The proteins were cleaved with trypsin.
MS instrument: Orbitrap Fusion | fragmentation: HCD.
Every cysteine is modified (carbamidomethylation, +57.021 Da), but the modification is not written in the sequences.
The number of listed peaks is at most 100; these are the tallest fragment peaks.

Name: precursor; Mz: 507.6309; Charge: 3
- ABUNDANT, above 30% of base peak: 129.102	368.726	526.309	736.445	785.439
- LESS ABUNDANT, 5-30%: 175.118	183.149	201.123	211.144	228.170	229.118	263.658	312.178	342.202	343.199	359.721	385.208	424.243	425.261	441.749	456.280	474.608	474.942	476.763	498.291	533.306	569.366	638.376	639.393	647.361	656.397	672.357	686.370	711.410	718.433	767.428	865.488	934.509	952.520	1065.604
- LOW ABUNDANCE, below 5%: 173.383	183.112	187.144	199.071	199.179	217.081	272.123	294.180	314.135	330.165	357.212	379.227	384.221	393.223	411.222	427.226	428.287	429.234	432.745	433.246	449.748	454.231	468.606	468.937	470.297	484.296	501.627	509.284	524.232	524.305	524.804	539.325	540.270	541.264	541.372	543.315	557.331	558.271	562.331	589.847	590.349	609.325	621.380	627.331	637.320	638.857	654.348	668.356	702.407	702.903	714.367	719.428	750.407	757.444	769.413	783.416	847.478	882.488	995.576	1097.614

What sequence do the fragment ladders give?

Charge 3+ and m/z 507.6309 put the neutral mass of the precursor at 1519.871 Da.

y series, reading in from the C-terminus, initial value water plus a proton (19.018):
y1 175.118: +156.100 = R
y2 312.178: +137.060 = H
y3 425.261: +113.083 = L/I
y4 526.309: +101.048 = T
y5 639.393: +113.084 = L/I
y6 736.445: +97.052 = P
y7 865.488: +129.043 = E
y8 952.520: +87.032 = S
y9 1065.604: +113.084 = L/I
Final y -> MH+: 455.27 = a gap, left open

b series (read from the N-terminus; start 1.007, a proton):
b2 228.170: +227.163 = a gap that may be K + V (this step gives no order)
b3 343.199: +115.029 = D
b4 456.280: +113.081 = L/I
b5 569.366: +113.086 = L/I
b6 656.397: +87.031 = S
b7 785.439: +129.042 = E
b8 882.488: +97.049 = P
b9 995.576: +113.088 = L/I

Together the steps give {227.163}DLLSEPLTLHR, with each open stretch written as its mass. Mass does not tell L from I, so L stands for either.

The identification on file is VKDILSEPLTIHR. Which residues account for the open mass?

227.163: VK, 227.163 by calculation
Calculated mass 1519.872 Da; observed 1519.871 Da.

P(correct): 99%
What each peak is: 736.445 -> y(6); 526.309 -> y(4); 368.726 -> y(6)++; 785.439 -> b(7); 639.393 -> y(5); 952.520 -> y(8); 425.261 -> y(3); 647.361 -> y(11)++; 201.123 -> internal LS; 312.178 -> y(2); 229.118 -> internal DI; 359.721 -> y(6)-H2O++; 865.488 -> y(7); 569.366 -> b(5); 175.118 -> y(1); 228.170 -> b(2); 1065.604 -> y(9); 711.410 -> y(12)++; 533.306 -> y(9)++; 424.243 -> y(7)-H2O++; 342.202 -> internal DIL; 343.199 -> b(3); 474.942 -> y(12)+++ 13C; 474.608 -> y(12)+++; 656.397 -> b(6); 767.428 -> b(7)-H2O; 211.144 -> b(2)-NH3; 263.658 -> y(4)++; 441.749 -> b(8)++; 456.280 -> b(4); 718.433 -> y(6)-H2O; 476.763 -> y(8)++; 934.509 -> y(8)-H2O; 498.291 -> b(9)++; 501.627 -> precursor-H2O+++; 217.081 -> internal SE; 314.135 -> internal SEP; 470.297 -> internal KDIL; 757.444 -> a(7); 199.071 -> internal SE-H2O; 995.576 -> b(9); 429.234 -> internal DILS; 882.488 -> b(8); 590.349 -> y(10)++ 13C; 589.847 -> y(10)++; 384.221 -> b(7)-H2O++; 433.246 -> y(7)++; 432.745 -> b(8)-H2O++; 357.212 -> internal KDI; 428.287 -> a(4); 393.223 -> b(7)++; 541.372 -> a(5); 524.804 -> y(9)-H2O++ 13C; 621.380 -> y(5)-H2O; 524.305 -> y(9)-H2O++; 702.903 -> y(12)-H2O++ 13C; 509.284 -> y(4)-NH3; 330.165 -> internal LSE; 847.478 -> y(7)-H2O; 183.112 -> internal LS-H2O; 702.407 -> y(12)-H2O++; 562.331 -> internal PLTIH